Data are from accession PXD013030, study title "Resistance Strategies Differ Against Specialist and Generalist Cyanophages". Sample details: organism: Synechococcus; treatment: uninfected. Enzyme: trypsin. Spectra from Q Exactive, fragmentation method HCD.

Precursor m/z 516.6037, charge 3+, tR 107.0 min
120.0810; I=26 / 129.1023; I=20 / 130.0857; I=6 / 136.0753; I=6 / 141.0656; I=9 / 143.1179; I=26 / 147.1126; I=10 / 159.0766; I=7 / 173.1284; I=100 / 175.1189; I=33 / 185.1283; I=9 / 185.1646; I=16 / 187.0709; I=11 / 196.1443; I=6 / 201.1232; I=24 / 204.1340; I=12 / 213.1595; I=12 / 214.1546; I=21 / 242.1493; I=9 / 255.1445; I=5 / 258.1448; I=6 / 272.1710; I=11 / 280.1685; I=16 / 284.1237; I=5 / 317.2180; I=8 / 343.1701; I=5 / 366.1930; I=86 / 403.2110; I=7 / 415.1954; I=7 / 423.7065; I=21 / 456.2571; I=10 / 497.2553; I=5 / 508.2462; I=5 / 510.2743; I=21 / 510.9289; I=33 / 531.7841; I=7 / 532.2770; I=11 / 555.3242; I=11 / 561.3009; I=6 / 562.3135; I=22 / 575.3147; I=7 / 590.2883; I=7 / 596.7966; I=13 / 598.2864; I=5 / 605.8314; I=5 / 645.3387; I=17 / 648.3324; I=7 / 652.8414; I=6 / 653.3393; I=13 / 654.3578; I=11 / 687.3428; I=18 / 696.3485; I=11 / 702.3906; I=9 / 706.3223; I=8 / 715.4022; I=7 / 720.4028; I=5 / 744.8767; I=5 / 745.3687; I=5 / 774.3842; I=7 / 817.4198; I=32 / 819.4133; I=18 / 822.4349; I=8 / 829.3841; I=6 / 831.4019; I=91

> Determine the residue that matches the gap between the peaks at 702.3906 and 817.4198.
The step is 115.0292; asparagine (N) with deamidation has residue mass 115.0269 and matches it.

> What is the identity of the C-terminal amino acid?
Arginine (R).

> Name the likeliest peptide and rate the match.
RGEIVFN(deam)GDRLDR (confidence 99%)

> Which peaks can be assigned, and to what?
y(1) at 175.1189 | y(4)^2+ at 280.1685 | y(6)^2+ at 366.1930 | y(7)^2+ at 423.7065 | y(12)^2+ at 696.3485 | b(3) at 343.1701 | b(4) at 456.2571 | b(5) at 555.3242 | b(6) at 702.3906 | b(7) at 817.4198 | b(12)^2+ at 687.3428 | y(7)-NH3 at 829.3841 | y(7)-NH3^2+ at 415.1954 | parent-NH3^3+ at 510.9289 | immonium F at 120.0810

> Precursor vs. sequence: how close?
m/z (calc) = 516.6023; error = +2.6 ppm.